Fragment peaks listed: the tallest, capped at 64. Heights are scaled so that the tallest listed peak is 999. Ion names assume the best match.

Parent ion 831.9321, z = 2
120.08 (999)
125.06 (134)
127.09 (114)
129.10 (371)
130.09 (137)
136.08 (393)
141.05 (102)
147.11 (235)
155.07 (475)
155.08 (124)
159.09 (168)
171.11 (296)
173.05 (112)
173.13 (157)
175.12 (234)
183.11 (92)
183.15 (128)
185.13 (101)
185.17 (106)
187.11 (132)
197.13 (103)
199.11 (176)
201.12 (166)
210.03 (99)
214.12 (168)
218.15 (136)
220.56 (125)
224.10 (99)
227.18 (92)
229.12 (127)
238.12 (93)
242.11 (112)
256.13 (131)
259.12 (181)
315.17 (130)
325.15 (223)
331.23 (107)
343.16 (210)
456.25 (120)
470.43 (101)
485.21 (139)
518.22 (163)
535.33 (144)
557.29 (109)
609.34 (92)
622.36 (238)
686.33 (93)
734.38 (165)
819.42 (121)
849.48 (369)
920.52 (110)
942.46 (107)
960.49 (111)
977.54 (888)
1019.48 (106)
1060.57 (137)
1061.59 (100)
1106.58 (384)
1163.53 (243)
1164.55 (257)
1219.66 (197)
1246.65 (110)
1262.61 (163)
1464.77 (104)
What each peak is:
147.11: y1
218.15: y2
331.23: y3
535.33: y5
622.36: y6
849.48: y9
920.52: y10
977.54: y11
1106.58: y12
1219.66: y13
1464.77: y16
199.11: b2
256.13: b3
343.16: b4
557.29: b6
686.33: b7
942.46: b11
129.10: y1-H2O
130.09: y1-NH3
201.12: y2-NH3
238.12: b3-H2O
325.15: b4-H2O
171.11: a2
315.17: a4
127.09: internal PG-CO
155.08: internal PG
185.13: internal LA
187.11: internal VS
224.10: internal PGS-H2O
242.11: internal PGS
456.25: internal PGSTL
120.08: Imm-F
Putative peptide: TPGSTLEGAGAVSGFLAK (probable)
PTMs: none; Mass error: -7.7 ppm; Bonds covered: 14 of 17; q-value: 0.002; Measured neutral mass: 1661.850 Da; Residues whose order the peaks leave open: T1-P2, G10-A11, G14-F15

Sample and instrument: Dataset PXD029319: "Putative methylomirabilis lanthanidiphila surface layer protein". Organism(s): Candidatus Methylomirabilis lanthanidiphila. Sample conditions: material: enriched S-layer patches from bioreactor enrichment culture; medium: nitrite mineral medium with methane; extract: S-layer enrichment (SDS boiling, ultracentrifugation). Cleavage enzyme: trypsin. Spectra were acquired on Q Exactive.